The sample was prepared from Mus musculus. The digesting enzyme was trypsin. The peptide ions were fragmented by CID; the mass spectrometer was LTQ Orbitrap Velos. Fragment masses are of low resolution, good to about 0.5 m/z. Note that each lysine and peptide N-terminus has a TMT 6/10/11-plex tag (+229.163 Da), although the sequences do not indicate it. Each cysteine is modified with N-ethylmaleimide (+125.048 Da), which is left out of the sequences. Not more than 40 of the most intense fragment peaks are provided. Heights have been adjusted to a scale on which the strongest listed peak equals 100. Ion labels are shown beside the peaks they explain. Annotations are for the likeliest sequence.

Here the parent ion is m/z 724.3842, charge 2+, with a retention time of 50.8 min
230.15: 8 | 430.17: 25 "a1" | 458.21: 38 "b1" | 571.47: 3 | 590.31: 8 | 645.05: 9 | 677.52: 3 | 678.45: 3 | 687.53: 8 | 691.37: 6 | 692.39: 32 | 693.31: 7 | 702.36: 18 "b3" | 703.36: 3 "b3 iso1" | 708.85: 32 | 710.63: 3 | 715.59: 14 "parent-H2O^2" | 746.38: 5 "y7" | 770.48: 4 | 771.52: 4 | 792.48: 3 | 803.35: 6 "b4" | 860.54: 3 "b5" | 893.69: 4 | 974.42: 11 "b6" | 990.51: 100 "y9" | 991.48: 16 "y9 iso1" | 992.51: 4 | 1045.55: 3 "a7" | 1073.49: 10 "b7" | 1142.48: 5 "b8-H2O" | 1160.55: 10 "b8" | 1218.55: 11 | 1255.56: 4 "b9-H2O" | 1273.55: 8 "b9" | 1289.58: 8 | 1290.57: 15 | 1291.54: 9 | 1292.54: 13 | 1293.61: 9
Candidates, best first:
  CPFTGNVSIR [secure]
Mods: only the fixed ones
Elemental formula: C61[13C]4H103N16[15N]O18S
Theoretical neutral mass: 1446.7492 Da
Bonds covered: 8 of 9
Order taken from the database: P2-F3